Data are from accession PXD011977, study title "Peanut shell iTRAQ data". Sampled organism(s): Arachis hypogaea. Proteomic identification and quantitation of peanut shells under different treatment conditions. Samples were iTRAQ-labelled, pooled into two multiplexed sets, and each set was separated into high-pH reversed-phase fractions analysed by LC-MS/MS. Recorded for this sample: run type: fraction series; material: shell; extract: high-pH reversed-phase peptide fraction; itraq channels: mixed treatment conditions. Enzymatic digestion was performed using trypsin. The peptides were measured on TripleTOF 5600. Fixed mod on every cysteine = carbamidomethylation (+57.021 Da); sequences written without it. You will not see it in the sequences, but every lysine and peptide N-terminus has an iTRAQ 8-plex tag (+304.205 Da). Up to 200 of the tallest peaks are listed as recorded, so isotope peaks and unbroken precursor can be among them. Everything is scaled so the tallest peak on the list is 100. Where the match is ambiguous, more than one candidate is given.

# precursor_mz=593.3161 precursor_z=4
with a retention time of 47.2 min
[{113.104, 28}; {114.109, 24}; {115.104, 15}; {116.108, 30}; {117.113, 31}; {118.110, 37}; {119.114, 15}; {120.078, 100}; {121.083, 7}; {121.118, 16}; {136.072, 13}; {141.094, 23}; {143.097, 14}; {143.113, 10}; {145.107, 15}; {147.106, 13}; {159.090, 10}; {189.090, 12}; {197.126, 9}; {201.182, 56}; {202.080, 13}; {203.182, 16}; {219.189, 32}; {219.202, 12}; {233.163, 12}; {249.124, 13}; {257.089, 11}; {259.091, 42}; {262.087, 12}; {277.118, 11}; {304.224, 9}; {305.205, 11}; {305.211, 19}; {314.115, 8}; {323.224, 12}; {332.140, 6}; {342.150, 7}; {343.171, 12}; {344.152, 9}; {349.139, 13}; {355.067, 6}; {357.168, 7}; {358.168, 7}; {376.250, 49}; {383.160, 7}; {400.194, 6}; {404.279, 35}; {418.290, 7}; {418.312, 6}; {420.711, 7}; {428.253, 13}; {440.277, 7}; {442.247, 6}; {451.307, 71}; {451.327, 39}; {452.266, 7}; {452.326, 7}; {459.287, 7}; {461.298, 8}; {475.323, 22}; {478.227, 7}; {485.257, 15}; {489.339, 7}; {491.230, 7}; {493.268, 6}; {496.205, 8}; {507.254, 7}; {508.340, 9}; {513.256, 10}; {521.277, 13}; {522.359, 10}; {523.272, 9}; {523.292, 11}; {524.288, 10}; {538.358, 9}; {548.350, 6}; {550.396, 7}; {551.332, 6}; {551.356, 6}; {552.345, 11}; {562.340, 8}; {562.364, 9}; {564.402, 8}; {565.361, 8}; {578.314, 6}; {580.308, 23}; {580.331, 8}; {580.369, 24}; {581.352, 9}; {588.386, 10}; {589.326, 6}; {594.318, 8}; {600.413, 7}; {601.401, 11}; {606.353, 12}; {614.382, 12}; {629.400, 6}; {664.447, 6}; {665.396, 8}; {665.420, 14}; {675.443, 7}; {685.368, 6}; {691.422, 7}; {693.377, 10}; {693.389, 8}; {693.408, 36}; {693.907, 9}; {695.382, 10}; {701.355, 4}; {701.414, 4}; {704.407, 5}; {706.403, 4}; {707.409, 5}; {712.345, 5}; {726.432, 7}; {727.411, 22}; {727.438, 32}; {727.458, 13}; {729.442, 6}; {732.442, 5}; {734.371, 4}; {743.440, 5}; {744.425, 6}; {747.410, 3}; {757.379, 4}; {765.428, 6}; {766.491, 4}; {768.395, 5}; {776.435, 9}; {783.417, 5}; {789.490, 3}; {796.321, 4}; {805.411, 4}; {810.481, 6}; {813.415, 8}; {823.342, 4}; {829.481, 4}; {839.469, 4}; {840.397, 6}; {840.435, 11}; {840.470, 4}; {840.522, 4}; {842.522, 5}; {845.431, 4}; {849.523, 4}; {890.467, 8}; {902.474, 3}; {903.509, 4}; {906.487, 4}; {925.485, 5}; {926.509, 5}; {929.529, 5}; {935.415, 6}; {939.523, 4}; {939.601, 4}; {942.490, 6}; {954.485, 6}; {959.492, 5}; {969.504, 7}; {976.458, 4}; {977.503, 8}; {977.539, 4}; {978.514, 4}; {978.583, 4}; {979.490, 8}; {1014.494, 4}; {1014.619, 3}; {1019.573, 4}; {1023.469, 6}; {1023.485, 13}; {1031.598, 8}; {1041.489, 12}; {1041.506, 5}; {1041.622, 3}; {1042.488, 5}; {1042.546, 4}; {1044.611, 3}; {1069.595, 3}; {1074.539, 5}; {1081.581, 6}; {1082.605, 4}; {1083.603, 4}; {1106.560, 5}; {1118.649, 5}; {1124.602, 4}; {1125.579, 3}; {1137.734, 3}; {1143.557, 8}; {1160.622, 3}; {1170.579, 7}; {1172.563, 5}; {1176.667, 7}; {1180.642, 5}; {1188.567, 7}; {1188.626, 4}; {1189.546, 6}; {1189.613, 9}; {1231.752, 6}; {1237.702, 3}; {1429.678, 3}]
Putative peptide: AM[Oxidation]GIM[Oxidation]NSFINDIFEK (prob. 99%)
Elemental formula: C91[13C]14H168N24[15N]2O31S2 | Precursor mass error: +5.6 ppm | Explained intensity: 25% | Bond coverage: 13 of 14 | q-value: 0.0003 | Observed mass: 2369.235 Da
Ions assigned:
  376.250 b1
  451.327 y1
  118.110 tag reporter
  727.438 y3
  117.113 tag reporter
  116.108 tag reporter
  113.104 tag reporter
  114.109 tag reporter
  580.369 y2
  580.308 b3
  305.211 whole tag
  121.118 tag reporter
  119.114 tag reporter
  115.104 tag reporter
  1023.485 b7-H2O
  1041.489 b7
  523.292 b2
  840.435 b5
  776.435 b5-CH4SO
  693.389 b4
  890.467 b6-CH4SO
  665.396 a4
  977.503 b7-CH4SO
  562.340 y2-H2O
  1170.579 b8-H2O
  459.287 b2-CH4SO
  1188.567 b8
  954.485 b6
  1042.488 b7 M+1
  840.522 y4
  978.514 b7-CH4SO M+1
  1069.595 y6